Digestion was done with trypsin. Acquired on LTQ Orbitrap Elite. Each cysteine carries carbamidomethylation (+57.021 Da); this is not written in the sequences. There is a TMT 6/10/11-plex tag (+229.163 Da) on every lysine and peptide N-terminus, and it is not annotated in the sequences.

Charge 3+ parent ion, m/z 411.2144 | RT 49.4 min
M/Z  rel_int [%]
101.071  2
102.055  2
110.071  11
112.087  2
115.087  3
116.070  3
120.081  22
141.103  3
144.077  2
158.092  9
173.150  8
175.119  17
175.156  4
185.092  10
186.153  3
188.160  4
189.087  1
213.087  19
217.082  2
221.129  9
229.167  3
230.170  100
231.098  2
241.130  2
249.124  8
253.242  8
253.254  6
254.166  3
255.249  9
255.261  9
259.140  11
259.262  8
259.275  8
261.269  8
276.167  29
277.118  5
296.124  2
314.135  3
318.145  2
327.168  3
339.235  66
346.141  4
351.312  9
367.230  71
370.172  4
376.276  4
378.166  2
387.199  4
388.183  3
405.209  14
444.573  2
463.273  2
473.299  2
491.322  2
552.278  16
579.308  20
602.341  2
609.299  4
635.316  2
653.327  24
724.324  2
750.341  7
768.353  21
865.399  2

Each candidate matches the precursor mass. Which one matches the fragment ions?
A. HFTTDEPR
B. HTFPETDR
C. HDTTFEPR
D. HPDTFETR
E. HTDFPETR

HPDTFETR, labeled D.

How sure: confident, 99%
Fragment annotation:
imm E 102.055
imm H 110.071
imm R-NH3 112.087
imm F 120.081
y1-NH3 158.092
y1 175.119
int. PD-CO 185.092
int. DT-CO 189.087
int. PD 213.087
int. DT 217.082
int. TF-CO 221.129
tag ion 230.170
int. ET 231.098
int. TF 249.124
y2-NH3 259.140
y2 276.167
int. FE 277.118
int. PDT-H2O 296.124
int. PDT 314.135
y5(2+) 327.168
a1 339.235
b1 367.230
int. TFE 378.166
y3-H2O 387.199
y3-NH3 388.183
y3 405.209
y4 552.278
b3 579.308
y5-H2O 635.316
y5 653.327
y6-H2O 750.341
y6 768.353
y7 865.399